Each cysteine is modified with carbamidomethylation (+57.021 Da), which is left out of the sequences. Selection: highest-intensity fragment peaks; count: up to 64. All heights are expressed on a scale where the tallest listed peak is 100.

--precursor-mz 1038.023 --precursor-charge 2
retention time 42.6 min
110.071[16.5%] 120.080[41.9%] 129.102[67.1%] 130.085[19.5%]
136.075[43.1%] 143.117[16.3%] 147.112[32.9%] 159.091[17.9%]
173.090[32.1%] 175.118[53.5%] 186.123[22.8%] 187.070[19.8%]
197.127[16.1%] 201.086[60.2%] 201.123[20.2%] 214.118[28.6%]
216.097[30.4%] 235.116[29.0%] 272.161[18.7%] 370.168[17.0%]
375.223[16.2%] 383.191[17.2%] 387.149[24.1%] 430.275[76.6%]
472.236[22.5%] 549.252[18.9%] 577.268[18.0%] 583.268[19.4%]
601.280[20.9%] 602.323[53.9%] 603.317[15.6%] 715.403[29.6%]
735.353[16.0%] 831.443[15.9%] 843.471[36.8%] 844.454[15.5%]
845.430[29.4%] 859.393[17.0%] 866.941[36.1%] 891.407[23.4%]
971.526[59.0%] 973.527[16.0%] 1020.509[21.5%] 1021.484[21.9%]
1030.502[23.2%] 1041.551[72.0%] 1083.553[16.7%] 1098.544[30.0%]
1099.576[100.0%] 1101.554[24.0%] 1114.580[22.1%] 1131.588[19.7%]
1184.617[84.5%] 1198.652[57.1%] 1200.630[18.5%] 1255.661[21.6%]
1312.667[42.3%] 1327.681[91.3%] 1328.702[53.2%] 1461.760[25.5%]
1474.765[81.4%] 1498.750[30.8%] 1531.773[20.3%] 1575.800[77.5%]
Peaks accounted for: 120.08 is immonium F, 173.09 is a2, 175.12 is y1, 187.07 is internal EG, 201.09 is b2, 272.16 is internal GLT, 387.15 is b4, 430.28 is y4, 583.27 is b6-H2O, 601.28 is b6, 602.32 is y6, 715.40 is y7, 843.47 is y8, 859.39 is b8-H2O, 971.53 is y9, 1099.58 is y10, 1198.65 is y11, 1327.68 is y12, 1474.77 is y13, 1575.80 is y14
Peptide: AEEGLTFEVQQQLGDGVVR
Chance of being right: 0.99
Could also be: none close
Formula: C89H143N25O32
Backbone bonds with an ion: 13 of 18
Observed mass: 2074.031 Da
Peptide ends: one end was not made by the enzyme

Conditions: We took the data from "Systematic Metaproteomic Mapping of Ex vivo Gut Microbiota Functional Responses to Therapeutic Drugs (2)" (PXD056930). Recorded for this sample: organism: human gut metagenome; material: feces (ex vivo cultured gut microbiota). Protein cleavage by trypsin. Instrument used: Orbitrap Exploris 480. Fragmentation used: HCD.